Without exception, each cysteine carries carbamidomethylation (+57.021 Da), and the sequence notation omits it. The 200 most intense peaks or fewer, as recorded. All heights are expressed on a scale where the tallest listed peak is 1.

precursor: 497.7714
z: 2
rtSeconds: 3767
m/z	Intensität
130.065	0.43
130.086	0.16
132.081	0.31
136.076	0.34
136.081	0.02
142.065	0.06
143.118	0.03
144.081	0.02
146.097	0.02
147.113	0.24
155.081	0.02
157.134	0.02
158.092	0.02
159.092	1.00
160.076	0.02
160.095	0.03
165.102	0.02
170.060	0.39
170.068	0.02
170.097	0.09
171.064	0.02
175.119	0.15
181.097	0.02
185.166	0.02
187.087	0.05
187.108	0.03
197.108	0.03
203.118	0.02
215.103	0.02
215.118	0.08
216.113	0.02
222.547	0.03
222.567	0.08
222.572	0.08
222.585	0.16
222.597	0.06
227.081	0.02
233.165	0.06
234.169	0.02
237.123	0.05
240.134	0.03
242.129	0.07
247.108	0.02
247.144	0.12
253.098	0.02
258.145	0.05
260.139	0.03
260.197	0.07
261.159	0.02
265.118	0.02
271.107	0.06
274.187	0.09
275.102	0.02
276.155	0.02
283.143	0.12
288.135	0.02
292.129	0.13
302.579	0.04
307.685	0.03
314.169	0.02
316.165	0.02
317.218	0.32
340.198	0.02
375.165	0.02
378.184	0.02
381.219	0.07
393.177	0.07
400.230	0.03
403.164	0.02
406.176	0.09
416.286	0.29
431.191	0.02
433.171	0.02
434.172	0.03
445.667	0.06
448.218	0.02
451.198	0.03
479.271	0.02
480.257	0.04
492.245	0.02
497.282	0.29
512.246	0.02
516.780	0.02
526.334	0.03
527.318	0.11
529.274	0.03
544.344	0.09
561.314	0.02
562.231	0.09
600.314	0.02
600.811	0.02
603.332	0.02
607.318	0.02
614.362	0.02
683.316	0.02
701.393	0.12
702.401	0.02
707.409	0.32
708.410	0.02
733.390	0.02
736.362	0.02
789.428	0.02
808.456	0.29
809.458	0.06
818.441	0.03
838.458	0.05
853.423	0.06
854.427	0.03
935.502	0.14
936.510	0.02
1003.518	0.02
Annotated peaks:
147.113 → y(1)
260.197 → y(2)
317.218 → y(3)
416.286 → y(4)
544.344 → y(5)
707.409 → y(6)
808.456 → y(7)
288.135 → b(2)
451.198 → b(3)
130.086 → y(1)-NH3
527.318 → y(5)-NH3
562.231 → b(4)-NH3
260.139 → a(2)
237.123 → TY-CO internal
247.108 → TY-H2O internal
265.118 → TY internal
292.129 → YQ internal
375.165 → TYQ-H2O internal
393.177 → TYQ internal
448.218 → YQVG internal
492.245 → TYQV internal
136.076 → imm Y
159.092 → imm W
160.095 → imm W isotope
708.410 → y(6) isotope
809.458 → y(7) isotope
Hits: {"WTYQVGLK": "99%"}
Mods: none
Molecular formula: C48H71N11O12
Precursor mass error: -0.1 ppm
Matched intensity: 45%
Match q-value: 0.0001
Observed mass: 993.528 Da
Residues the ladder does not order: none

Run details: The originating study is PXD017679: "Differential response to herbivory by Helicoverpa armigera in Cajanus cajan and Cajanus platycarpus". The sample is from Cajanus cajan. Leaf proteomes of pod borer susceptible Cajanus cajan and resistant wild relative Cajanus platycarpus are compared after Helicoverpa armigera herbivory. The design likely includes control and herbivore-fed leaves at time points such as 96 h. Conditions of this sample: material: leaf. The proteins underwent trypsin digestion. Instrument of acquisition: Q Exactive HF.